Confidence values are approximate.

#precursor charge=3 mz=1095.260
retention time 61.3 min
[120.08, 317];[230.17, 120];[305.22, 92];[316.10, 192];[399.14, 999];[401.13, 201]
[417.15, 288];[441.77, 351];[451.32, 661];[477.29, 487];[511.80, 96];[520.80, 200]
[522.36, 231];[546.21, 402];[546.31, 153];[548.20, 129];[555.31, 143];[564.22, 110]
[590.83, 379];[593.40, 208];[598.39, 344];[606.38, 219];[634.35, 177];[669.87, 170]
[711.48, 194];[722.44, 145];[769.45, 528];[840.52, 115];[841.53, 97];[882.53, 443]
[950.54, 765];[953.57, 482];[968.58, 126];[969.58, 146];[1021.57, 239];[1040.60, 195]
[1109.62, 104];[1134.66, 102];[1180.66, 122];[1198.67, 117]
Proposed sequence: (+304.21)-TSLYLASSASAEFFADIALAPMEAAK(+304.21) 99%
PTMs: a TMTpro tag on the N-terminus and a TMTpro tag on K26 | Formula: C137[13C]14H237N29[15N]4O45S | Calculated monoisotopic mass: 3282.7343 Da | Backbone bonds with an ion: 13 of 25 | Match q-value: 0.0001 | Source protein: Solute carrier family 25 member 3 (Slc25a3, Q8VEM8) | Residues: 157-182 | Observed mass: 3282.758 Da
Fragment assignments:
[120.08, 317] "F immonium";[230.17, 120] "?";[305.22, 92] "intact tag";[316.10, 192] "?";[399.14, 999] "?";[401.13, 201] "?"
[417.15, 288] "?";[441.77, 351] "?";[451.32, 661] "y(1)";[477.29, 487] "?";[511.80, 96] "?";[520.80, 200] "?"
[522.36, 231] "y(2)";[546.21, 402] "?";[546.31, 153] "?";[548.20, 129] "?";[555.31, 143] "?";[564.22, 110] "?"
[590.83, 379] "?";[593.40, 208] "y(3)";[598.39, 344] "?";[606.38, 219] "b(3)";[634.35, 177] "?";[669.87, 170] "?"
[711.48, 194] "?";[722.44, 145] "y(4)";[769.45, 528] "b(4)";[840.52, 115] "?";[841.53, 97] "?";[882.53, 443] "b(5)"
[950.54, 765] "y(6)";[953.57, 482] "b(6)";[968.58, 126] "?";[969.58, 146] "?";[1021.57, 239] "y(7)";[1040.60, 195] "b(7)"
[1109.62, 104] "b(8)-H2O";[1134.66, 102] "y(8)";[1180.66, 122] "b(9)-H2O";[1198.67, 117] "b(9)"

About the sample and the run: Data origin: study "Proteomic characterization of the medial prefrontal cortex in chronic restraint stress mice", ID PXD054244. Species of origin: Mus musculus. Sample details: material: medial prefrontal cortex. Peptides were generated by digestion with trypsin. Instrument: Orbitrap Fusion Lumos.